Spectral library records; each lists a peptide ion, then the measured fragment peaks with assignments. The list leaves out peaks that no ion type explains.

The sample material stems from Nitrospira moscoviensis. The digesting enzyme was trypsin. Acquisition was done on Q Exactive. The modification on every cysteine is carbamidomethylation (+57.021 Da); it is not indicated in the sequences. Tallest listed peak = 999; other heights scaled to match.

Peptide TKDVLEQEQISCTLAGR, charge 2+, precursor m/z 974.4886
175.119 242 y1
230.150 425 b2
303.177 352 y3
345.177 826 b3
371.190 338 LEQ internal
444.244 408 b4
517.308 387 y5
764.369 833 y7
1005.496 600 y9
1134.564 637 y10
1262.609 703 y11
1391.643 999 y12
1504.734 515 y13
1603.786 379 y14
1718.809 480 y15
Assignment confidence: very high